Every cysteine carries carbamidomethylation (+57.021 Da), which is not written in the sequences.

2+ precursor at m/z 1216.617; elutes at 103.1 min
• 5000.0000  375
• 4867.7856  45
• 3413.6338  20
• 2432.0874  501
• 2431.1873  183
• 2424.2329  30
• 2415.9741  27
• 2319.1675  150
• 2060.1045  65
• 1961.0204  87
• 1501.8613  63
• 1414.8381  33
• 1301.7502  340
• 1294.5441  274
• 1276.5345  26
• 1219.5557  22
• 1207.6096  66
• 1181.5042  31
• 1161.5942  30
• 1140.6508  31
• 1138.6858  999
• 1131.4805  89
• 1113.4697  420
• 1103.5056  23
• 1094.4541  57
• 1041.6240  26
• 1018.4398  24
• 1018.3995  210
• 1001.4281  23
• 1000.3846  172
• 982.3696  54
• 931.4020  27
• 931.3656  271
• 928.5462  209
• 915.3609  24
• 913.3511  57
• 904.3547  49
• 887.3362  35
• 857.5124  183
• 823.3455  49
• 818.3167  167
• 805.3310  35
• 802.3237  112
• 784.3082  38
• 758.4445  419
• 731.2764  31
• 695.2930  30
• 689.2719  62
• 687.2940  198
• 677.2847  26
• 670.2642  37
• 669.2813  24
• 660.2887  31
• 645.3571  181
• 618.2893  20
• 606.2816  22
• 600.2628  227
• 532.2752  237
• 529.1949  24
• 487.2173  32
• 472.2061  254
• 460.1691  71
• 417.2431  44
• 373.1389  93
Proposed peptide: (ac)-ASGDVQSDESLYPIAVLIDELR - secure
Modified residues: acetylation on the N-terminus; Molecular formula: C106H170N26O39; Calculated mass: 2431.2119 Da; Backbone bonds with an ion: 17 of 21; Precursor neutral mass: 2431.219 Da; Order not shown by the fragments: S2-D4, E20-R22
Fragment matches: 417.2431 is y3, 532.2752 is y4, 645.3571 is y5, 758.4445 is y6, 857.5124 is y7, 928.5462 is y8, 1041.6240 is y9, 1138.6858 is y10, 1301.7502 is y11, 1414.8381 is y12, 1501.8613 is y13, 1961.0204 is y17, 2060.1045 is y18, 2319.1675 is y21, 373.1389 is b4, 472.2061 is b5, 600.2628 is b6, 687.2940 is b7, 802.3237 is b8, 931.3656 is b9, 1018.3995 is b10, 1131.4805 is b11, 1294.5441 is b12, 669.2813 is b7-H2O, 670.2642 is b7-NH3, 784.3082 is b8-H2O, 913.3511 is b9-H2O, 1000.3846 is b10-H2O, 1113.4697 is b11-H2O, 1276.5345 is b12-H2O, 1207.6096 is p-H2O^2+, 460.1691 is int QSDE

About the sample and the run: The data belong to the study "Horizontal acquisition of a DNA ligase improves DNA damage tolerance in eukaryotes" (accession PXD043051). The sample material stems from Adineta vaga. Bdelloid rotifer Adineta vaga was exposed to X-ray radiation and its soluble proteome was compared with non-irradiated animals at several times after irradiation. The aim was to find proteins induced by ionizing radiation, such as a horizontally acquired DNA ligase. The proteins underwent trypsin digestion. Measurements were performed with timsTOF Pro as the instrument.